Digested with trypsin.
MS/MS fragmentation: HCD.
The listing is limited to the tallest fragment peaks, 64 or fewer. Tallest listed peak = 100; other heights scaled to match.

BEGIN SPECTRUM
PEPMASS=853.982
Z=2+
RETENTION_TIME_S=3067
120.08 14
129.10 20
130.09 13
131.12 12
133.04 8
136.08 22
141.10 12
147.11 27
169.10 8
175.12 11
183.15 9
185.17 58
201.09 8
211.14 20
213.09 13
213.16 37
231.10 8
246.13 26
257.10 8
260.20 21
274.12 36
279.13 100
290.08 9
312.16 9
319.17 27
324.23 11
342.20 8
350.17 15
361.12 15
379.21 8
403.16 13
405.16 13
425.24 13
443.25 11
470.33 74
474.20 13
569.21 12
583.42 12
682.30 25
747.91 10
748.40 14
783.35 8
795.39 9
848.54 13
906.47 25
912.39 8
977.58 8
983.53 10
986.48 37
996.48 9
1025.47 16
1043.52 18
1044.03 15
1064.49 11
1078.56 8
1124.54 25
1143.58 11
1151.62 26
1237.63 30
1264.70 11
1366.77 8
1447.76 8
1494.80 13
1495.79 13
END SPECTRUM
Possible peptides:
1. LVETLCAEHQIPLIK (confident, 99%)
PTMs: none; Formula: C77H131N19O22S; Calculated monoisotopic mass: 1705.9437 Da; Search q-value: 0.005; Precursor neutral mass: 1705.949 Da
Explained peaks:
- y1-H2O, 129.10
- y1-NH3, 130.09
- y1, 147.11
- a2, 185.17
- b2, 213.16
- y2, 260.20
- internal IPL, 324.23
- b3, 342.20
- internal HQI, 379.21
- b4-H2O, 425.24
- b4, 443.25
- y4, 470.33
- y5, 583.42
- y13 2+, 747.91
- y13 2+ isotope, 748.40
- y7, 848.54
- y8, 977.58
- b9, 996.48
- b10, 1124.54
- y10, 1151.62
- b11, 1237.63
- y11, 1264.70
- b13, 1447.76
- y13, 1494.80
- y13 isotope, 1495.79